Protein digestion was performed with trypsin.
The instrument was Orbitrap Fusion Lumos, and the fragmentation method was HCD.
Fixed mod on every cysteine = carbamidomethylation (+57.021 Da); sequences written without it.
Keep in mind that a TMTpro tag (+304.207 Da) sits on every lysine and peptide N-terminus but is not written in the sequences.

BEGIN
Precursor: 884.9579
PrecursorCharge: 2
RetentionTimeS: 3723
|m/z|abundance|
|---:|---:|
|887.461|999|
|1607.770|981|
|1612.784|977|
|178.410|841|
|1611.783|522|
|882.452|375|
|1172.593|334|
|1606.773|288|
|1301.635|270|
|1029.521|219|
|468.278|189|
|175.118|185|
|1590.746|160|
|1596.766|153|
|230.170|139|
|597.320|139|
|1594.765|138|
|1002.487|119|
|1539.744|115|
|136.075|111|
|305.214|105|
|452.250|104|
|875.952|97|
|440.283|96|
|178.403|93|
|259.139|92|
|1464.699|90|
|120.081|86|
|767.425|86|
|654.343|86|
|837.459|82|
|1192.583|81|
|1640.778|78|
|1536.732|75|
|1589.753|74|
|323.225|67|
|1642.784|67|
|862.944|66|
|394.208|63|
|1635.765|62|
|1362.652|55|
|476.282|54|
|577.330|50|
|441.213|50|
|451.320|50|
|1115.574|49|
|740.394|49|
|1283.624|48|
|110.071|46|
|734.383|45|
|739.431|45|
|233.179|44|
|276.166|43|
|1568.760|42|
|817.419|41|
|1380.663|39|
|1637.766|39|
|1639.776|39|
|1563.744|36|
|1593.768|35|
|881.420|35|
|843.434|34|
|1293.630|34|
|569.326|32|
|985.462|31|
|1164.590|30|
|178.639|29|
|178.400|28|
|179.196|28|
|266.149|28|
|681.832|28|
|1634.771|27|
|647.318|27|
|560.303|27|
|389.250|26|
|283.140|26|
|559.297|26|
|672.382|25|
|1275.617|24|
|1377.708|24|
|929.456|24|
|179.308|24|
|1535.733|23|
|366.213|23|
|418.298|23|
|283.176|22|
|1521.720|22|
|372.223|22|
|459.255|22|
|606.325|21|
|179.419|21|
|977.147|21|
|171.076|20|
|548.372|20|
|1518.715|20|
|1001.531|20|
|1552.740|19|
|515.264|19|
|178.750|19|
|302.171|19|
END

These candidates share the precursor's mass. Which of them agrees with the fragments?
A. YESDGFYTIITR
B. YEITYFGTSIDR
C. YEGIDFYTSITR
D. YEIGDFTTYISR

YEGIDFYTSITR, candidate C. Counting the matched b and y ions gives 9 for A, 6 for B, 20 for C and 12 for D.

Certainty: confident, 99%
Fragment annotation: 120.081 [F immonium], 136.075 [Y immonium], 175.118 [y1], 259.139 [y2-NH3], 276.166 [y2], 302.171 [int TSI], 305.214 [cleaved tag], 372.223 [y3-NH3], 389.250 [y3], 440.283 [a1], 459.255 [y4-NH3], 468.278 [b1], 476.282 [y4], 560.303 [y5-NH3], 569.326 [a2], 577.330 [y5], 597.320 [b2], 654.343 [b3], 739.431 [a4], 740.394 [y6], 767.425 [b4], 875.952 [precursor-H2O 2+], 882.452 [b5], 887.461 [y7], 985.462 [y8-NH3], 1001.531 [a6], 1002.487 [y8], 1029.521 [b6], 1115.574 [y9], 1164.590 [a7], 1172.593 [y10], 1192.583 [b7], 1275.617 [b8-H2O], 1283.624 [y11-H2O], 1293.630 [b8], 1301.635 [y11], 1362.652 [b9-H2O], 1380.663 [b9]